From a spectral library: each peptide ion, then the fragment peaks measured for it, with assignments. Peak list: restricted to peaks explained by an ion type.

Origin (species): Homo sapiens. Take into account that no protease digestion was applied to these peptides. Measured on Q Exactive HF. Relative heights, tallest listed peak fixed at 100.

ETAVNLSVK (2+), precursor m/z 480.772
peak 72.08 / 100 (Imm-V)
peak 74.06 / 7 (Imm-T)
peak 84.04 / 14 (Imm-E-H2O)
peak 84.08 / 28 (Imm-K-NH3)
peak 86.10 / 63 (Imm-L/I)
peak 102.06 / 11 (a1)
peak 129.10 / 37 (y1-H2O)
peak 130.09 / 5 (y1-NH3)
peak 147.11 / 14 (y1)
peak 203.10 / 9 (a2)
peak 213.09 / 11 (b2-H2O)
peak 246.18 / 10 (y2)
peak 285.16 / 5 (AVN internal)
peak 333.21 / 19 (y3)
peak 446.30 / 9 (y4)
peak 471.77 / 9 (p-H2O^2)
peak 472.26 / 10 (p-NH3^2)
peak 560.34 / 56 (y5)
peak 659.41 / 12 (y6)
peak 730.45 / 22 (y7)
Reliability: 99%

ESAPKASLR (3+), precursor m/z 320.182
peak 70.07 / 96 (Imm-P)
peak 84.04 / 50 (Imm-E-H2O)
peak 84.08 / 29 (Imm-K-NH3)
peak 86.10 / 16 (Imm-L/I)
peak 102.06 / 12 (a1)
peak 175.12 / 14 (y1)
peak 199.07 / 9 (b2-H2O)
peak 288.20 / 6 (y2)
peak 336.21 / 8 (y6^2)
peak 375.24 / 19 (y3)
peak 446.27 / 100 (y4)
peak 574.37 / 46 (y5)
peak 671.42 / 6 (y6)
Reliability: 99%

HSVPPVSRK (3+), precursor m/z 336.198
peak 70.07 / 100 (Imm-P)
peak 72.08 / 18 (Imm-V)
peak 74.06 / 4 (y1^2)
peak 84.08 / 22 (Imm-K-NH3)
peak 110.07 / 64 (Imm-H)
peak 129.10 / 16 (y1-H2O)
peak 130.09 / 4 (y1-NH3)
peak 147.11 / 7 (y1)
peak 225.10 / 7 (b2)
peak 306.16 / 3 (b3-H2O)
peak 324.17 / 16 (b3)
peak 390.25 / 10 (y3)
peak 421.22 / 9 (b4)
peak 489.32 / 6 (y4)
peak 586.37 / 8 (y5)
Reliability: 99%

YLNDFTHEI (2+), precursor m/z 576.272
peak 86.10 / 47 (Imm-L/I)
peak 110.07 / 16 (Imm-H)
peak 120.08 / 11 (Imm-F)
peak 132.10 / 3 (y1)
peak 136.08 / 100 (Imm-Y)
peak 211.12 / 4 (TH-CO internal)
peak 230.08 / 2 (ND internal)
peak 239.12 / 5 (TH internal)
peak 243.13 / 3 (y2-H2O)
peak 249.16 / 61 (a2)
peak 267.11 / 6 (HE internal)
peak 277.15 / 11 (b2)
peak 380.20 / 3 (y3-H2O)
peak 398.20 / 16 (y3)
peak 499.25 / 4 (y4)
peak 646.32 / 3 (y5)
peak 761.34 / 3 (y6)
peak 858.36 / 6 (y7-NH3)
peak 875.39 / 23 (y7)
Reliability: 99%